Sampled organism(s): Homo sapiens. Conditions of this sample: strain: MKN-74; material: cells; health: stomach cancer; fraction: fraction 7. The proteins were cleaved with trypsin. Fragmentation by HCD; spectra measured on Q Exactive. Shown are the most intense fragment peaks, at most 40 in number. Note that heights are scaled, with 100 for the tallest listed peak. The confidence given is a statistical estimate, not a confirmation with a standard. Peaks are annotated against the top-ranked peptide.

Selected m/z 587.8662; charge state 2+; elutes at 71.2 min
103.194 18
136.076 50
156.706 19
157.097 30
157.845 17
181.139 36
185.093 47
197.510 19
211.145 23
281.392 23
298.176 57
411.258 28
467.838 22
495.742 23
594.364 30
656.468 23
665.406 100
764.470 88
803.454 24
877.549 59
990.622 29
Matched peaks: 181.139 y1 +R[Label:13C(6)], 594.364 y6, 665.406 y7 +A, 764.470 y8 +V, 877.549 y9 +L, 990.622 y10 +I, 185.093 b2 +SP, 298.176 b3 +I, 411.258 b4 +L, 157.097 a2, 211.145 internal-PI
Peptide: SPILVATAVAAR[Label:13C(6)] - very strong
Modified residues: a heavy SILAC label on R12 | Formula: C46[13C]6H93N15O15 | Intensity explained: 69% | Bond coverage: 6 of 11 | Neutral mass: 1173.718 Da